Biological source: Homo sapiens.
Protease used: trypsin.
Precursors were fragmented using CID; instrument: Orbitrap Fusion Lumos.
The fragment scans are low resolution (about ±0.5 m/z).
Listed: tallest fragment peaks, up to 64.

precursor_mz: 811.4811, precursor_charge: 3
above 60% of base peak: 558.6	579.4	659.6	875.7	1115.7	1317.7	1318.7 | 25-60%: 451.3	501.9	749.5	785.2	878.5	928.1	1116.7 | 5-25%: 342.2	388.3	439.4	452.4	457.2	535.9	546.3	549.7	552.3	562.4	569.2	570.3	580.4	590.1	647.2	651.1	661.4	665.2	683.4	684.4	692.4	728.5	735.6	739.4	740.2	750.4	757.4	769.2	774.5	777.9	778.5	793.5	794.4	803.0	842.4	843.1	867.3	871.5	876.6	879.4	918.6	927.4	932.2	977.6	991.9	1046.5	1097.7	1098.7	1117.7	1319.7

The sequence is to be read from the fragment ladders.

The 3+ precursor at m/z 811.4811 corresponds to a neutral mass of 2431.421 Da.

y series from the C-terminal end, starting value H2O + H+ (19.018):
y1 451.3: +432.3 = K(+304.21)
y2 579.4: +128.1 = Q
y3 692.4: +113.0 = L/I
y4 749.5: +57.1 = G
y5 878.5: +129.0 = E
y6 977.6: +99.1 = V
y? 1317.7: +340.1 = a stretch of undetermined residues
How far from the last y ion to MH+? 1114.7 = a stretch of undetermined residues

Take a proton (1.007) as the start and read the b series from the N-terminus:
b? 342.2: +341.2 = a stretch of undetermined residues
b? 457.2: +115.0 = D
b? 570.3: +113.1 = L/I
b? 683.4: +113.1 = L/I
b? 1115.7: +432.3 = K(+304.21)

So far the sequence reads [341.2 Da]DLLK[+304.2071][340.1 Da]VEGLQK[+304.2071], with masses in place of the unread parts. Any L could be I.

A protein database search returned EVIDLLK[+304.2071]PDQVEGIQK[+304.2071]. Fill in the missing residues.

Gap 341.2 -> EVI (341.195)
Gap 340.1 -> PDQ (340.138)
Calculated mass 2431.418 Da; observed 2431.421 Da.

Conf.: 99%
Peak annotations: 342.2 is b3, 439.4 is b4-H2O, 451.3 is y1, 452.4 is y1 13C, 457.2 is b4, 552.3 is b5-H2O, 558.6 is b7++, 562.4 is y2-NH3, 570.3 is b5, 579.4 is y2, 580.4 is y2 13C, 659.6 is y9++ or y12+++, 683.4 is b6, 684.4 is b6 13C, 692.4 is y3, 728.5 is b10++, 735.6 is y14+++, 749.5 is y4, 750.4 is y4 13C, 777.9 is b11++, 842.4 is b12++, 875.7 is y10++, 878.5 is y5, 879.4 is y5 13C, 918.6 is b14-H2O++, 927.4 is b14++, 932.2 is y11++, 977.6 is y6, 991.9 is b15++, 1046.5 is y13++, 1097.7 is b7-H2O, 1115.7 is b7, 1116.7 is b7 13C, 1317.7 is y9, 1318.7 is y9 13C